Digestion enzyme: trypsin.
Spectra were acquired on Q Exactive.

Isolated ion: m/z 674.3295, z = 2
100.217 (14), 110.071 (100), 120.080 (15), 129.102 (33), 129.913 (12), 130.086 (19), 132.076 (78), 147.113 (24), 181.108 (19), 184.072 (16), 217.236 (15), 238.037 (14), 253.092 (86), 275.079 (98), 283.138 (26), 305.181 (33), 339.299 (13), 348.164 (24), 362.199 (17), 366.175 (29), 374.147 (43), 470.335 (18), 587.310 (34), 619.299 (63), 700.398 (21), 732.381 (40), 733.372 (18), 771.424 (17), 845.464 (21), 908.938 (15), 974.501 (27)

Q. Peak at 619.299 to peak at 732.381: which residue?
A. They sit 113.082 apart, and that matches leucine or isoleucine (L/I) (residue mass 113.084).

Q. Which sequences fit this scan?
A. NC[Carbamidomethyl]VELLGGAESAK (prob. 99%)

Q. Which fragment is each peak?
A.
147.113 → y1
305.181 → y3
619.299 → y7
732.381 → y8
845.464 → y9
974.501 → y10
275.079 → b2
374.147 → b3
129.102 → y1-H2O
130.086 → y1-NH3

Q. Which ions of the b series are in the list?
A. b2 and b3.

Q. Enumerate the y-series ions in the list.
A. y1, y3, y7, y8, y9 and y10.

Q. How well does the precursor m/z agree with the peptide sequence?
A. Calc. m/z 674.3323, error -4.1 ppm.

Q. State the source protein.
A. uroporphyrinogen-III C-methyltransferase (hemD, A0A0K2GBE6), residues 451 to 463.